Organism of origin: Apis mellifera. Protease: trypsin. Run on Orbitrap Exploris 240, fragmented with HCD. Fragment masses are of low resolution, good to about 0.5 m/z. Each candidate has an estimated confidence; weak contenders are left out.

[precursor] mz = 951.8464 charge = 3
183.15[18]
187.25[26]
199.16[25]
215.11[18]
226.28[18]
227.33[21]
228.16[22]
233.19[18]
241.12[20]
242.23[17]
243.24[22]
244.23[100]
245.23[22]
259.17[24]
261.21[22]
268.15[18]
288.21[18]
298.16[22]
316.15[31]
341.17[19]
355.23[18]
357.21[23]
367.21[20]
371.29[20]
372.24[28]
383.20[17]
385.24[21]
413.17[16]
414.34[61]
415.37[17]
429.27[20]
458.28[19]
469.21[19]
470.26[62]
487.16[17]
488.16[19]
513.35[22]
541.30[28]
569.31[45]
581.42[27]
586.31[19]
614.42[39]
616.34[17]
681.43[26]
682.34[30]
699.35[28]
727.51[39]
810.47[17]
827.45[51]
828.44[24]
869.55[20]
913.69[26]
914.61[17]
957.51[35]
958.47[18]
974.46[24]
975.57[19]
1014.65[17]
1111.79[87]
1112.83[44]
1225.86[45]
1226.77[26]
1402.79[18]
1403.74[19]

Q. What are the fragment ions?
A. 244.23 is y(2) +PK; 357.21 is y(3) +L; 414.34 is y(4) +G; 513.35 is y(5) +V; 614.42 is y(6) +T; 727.51 is y(7) +L; 913.69 is y(9) +SV; 1014.65 is y(10) +T; 1111.79 is y(11) +P; 1225.86 is y(12) +N; 372.24 is b(4); 487.16 is b(5) +D; 586.31 is b(6) +V; 699.35 is b(7) +L; 827.45 is b(8) +Q; 974.46 is b(9) +F; 1402.79 is b(13); 226.28 is y(2)-H2O; 183.15 is b(2)-NH3; 355.23 is b(4)-NH3; 469.21 is b(5)-H2O; 470.26 is b(5)-NH3; 569.31 is b(6)-NH3; 681.43 is b(7)-H2O; 682.34 is b(7)-NH3; 810.47 is b(8)-NH3; 957.51 is b(9)-NH3; 415.37 is y(4) 13C; 828.44 is b(8) 13C; 914.61 is y(9) 13C; 958.47 is b(9)-NH3 13C; 1112.83 is y(11) 13C; 1226.77 is y(12) 13C; 1403.74 is b(13) 13C

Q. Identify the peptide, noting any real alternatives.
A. {"QAGDDVLQFIEEGLINPTSVLTVGLPK": "99%"}

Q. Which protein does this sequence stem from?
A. Quinone oxidoreductase-like protein 2-like (LOC552665, A0A7M6UW21), residues 360 to 386.